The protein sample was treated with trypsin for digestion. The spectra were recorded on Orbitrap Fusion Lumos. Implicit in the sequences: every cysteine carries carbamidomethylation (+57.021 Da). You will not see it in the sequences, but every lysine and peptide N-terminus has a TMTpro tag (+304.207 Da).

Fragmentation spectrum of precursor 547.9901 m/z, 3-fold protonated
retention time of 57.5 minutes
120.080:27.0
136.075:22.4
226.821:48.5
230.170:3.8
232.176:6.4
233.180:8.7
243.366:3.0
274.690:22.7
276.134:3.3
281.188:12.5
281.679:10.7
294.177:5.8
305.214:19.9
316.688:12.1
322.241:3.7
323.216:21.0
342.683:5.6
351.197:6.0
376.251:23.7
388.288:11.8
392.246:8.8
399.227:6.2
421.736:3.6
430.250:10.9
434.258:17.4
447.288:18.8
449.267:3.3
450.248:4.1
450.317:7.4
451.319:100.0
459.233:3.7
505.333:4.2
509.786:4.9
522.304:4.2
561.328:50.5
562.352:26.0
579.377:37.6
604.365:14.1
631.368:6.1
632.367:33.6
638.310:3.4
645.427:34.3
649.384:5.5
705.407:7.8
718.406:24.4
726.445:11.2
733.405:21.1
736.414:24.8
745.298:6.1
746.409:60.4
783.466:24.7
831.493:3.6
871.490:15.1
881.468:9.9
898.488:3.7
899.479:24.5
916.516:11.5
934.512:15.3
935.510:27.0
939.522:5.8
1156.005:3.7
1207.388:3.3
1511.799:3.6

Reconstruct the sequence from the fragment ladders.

Converting the precursor at m/z 547.9901 (3+) to neutral mass gives 1640.948 Da.

The y series goes from the C-terminus, and its starting value is water plus a proton (19.018):
y1 451.319: +432.301 = K(+304.21)
y2 579.377: +128.058 = Q
y3 726.445: +147.068 = F
y4 783.466: +57.021 = G
Subtract the last y ion from the whole peptide (MH+): 858.49 = residues not identified by this step

b ladder (N-terminus first), start = proton (1.007):
b1 376.251: +375.244 = A with the terminal +304.21
b2 447.288: +71.037 = A
b3 561.328: +114.040 = N
b4 632.367: +71.039 = A
b5 746.409: +114.042 = N
b7 916.516: +170.107 = possibly A + V, or G + L/I
From the end of the b ladder to the whole peptide (MH+, less water): 707.43 = residues not identified by this step

From b 746.409, y 783.466 and the neutral mass: 113.09 = L/I

Record: peptide AANANLGFQK, matched; mass 1640.950 Da, calculated. Note that the steps do not separate L from I.

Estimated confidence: near certain
Matched peaks: y(1) = 451.319 | b(5) = 746.409 | b(3) = 561.328 | y(2) = 579.377 | b(4) = 632.367 | imm. F = 120.080 | y(2)-NH3 = 562.352 | y(4) = 783.466 | b(1) = 376.251 | tag ion = 305.214 | b(2) = 447.288 | b(7) = 916.516 | y(3) = 726.445 | y(2)-NH3++ = 281.679 | y(8)+++ = 399.227 | int FQ = 276.134
Probable co-eluting peptide: SLGSSYVPPK/3 at m/z 548.33, with b(2) = 505.333 | y(3) = 645.427 | b(4) = 649.384 | b(5) = 736.414 | b(6) = 899.479